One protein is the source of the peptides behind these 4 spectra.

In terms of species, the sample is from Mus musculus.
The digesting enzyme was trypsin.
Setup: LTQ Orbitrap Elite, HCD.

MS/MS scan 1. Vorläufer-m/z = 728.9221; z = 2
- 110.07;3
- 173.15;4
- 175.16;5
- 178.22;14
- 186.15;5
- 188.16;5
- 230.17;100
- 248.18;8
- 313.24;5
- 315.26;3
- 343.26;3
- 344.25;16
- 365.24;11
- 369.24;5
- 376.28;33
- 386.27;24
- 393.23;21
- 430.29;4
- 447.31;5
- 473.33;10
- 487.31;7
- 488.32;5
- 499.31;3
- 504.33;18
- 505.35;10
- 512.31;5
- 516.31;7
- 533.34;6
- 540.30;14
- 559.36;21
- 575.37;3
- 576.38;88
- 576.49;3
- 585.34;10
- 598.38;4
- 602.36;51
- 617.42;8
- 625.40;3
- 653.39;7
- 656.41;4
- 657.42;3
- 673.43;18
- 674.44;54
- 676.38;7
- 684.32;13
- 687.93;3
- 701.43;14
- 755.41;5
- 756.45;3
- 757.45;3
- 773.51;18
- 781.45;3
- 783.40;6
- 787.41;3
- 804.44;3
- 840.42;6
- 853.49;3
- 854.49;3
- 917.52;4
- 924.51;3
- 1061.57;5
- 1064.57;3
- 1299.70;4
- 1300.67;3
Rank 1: (tmt)-RFC(triox)VGLQK(tmt) (confidence 90%)
Annotated peaks: whole tag = 230.17, y1 = 376.28, b1 = 386.27, y2-NH3 = 487.31, y2 = 504.33, a2 = 505.35, b2-NH3 = 516.31, b2 = 533.34, y3 = 617.42, y4 = 674.44, a4 = 755.41, y5 = 773.51, b4 = 783.40, b5 = 840.42, y6 = 924.51

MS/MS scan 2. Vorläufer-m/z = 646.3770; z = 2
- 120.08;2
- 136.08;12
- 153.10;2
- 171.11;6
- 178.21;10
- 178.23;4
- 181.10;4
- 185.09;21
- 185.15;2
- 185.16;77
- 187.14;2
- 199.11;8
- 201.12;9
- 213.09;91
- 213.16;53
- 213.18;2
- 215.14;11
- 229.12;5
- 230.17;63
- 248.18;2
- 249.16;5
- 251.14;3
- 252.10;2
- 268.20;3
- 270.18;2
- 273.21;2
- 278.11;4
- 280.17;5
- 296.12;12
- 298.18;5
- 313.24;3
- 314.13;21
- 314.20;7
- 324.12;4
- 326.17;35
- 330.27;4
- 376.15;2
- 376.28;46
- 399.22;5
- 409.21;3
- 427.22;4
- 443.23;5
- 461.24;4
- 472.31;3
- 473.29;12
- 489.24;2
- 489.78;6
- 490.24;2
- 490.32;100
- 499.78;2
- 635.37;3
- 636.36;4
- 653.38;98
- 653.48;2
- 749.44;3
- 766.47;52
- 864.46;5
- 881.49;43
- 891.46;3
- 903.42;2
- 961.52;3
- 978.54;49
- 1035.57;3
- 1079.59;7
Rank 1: VLTPDLYNK(tmt) (confidence 99%)
Annotated peaks: imm(Y) = 136.08, int. TP-CO = 171.11, int. TP-H2O = 181.10, int. PD-CO = 185.09, a2 = 185.16, int. LT-CO = 187.14, int. TP = 199.11, int. DL-CO = 201.12, int. PD = 213.09, b2 = 213.16, int. LT = 215.14, int. DL = 229.12, whole tag = 230.17, int. YN = 278.11, int. TPD-H2O = 296.12, int. TPD = 314.13, b3 = 314.20, int. PDL = 326.17, y1 = 376.28, int. LTPD = 427.22, y2-H2O = 472.31, y2-NH3 = 473.29, y6++ = 489.78, y2 = 490.32, y3-H2O = 635.37, y3-NH3 = 636.36, y3 = 653.38, y4-NH3 = 749.44, y4 = 766.47, y5-NH3 = 864.46, y5 = 881.49, y6-NH3 = 961.52, y6 = 978.54, y7 = 1079.59

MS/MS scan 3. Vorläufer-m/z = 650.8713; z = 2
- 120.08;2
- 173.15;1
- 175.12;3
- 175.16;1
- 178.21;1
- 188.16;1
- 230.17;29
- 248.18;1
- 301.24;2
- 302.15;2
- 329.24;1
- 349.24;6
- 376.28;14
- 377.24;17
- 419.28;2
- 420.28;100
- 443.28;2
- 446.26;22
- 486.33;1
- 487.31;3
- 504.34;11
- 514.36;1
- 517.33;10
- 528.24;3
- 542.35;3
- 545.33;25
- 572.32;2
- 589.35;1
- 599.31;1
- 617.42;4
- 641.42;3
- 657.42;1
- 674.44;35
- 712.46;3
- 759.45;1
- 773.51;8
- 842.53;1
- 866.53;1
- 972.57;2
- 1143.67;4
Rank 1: (tmt)-FC(triox)VGLQK(tmt) (confidence 90%)
Annotated peaks: imm(F) = 120.08, whole tag = 230.17, a1 = 349.24, y1 = 376.28, b1 = 377.24, y2-H2O = 486.33, y2-NH3 = 487.31, y2 = 504.34, b2 = 528.24, a3 = 599.31, y3 = 617.42, y4-NH3 = 657.42, y4 = 674.44, y5 = 773.51

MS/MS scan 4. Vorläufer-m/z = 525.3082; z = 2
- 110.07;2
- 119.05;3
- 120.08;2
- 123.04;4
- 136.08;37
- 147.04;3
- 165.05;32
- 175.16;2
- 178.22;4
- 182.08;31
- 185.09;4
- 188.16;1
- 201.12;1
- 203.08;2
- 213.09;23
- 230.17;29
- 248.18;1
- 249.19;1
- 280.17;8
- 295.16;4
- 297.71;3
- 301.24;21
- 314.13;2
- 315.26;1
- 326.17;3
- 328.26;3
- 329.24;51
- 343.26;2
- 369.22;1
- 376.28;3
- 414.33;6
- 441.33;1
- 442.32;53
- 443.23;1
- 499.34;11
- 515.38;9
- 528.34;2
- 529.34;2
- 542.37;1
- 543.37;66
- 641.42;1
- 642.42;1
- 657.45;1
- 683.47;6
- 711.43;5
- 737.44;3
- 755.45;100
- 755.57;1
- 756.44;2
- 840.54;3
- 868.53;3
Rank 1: (tmt)-VLTPDLY (confidence 90%)
Annotated peaks: imm(Y) = 136.08, y1 = 182.08, int. PD-CO = 185.09, int. PD = 213.09, whole tag = 230.17, y2 = 295.16, a1 = 301.24, int. TPD = 314.13, int. PDL = 326.17, b1 = 329.24, a2 = 414.33, b2 = 442.32, a3 = 515.38, b3 = 543.37, b5-H2O = 737.44, b5 = 755.45, a6 = 840.54, b6 = 868.53

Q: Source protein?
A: Creatine kinase M-type (Ckm, P07310).

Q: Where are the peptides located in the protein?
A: VLTPDLY (33-39), VLTPDLYNK (33-41), RFCVGLQK (252-259), FCVGLQK (253-259).

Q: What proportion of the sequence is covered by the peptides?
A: They cover 17 of 381 residues (4%).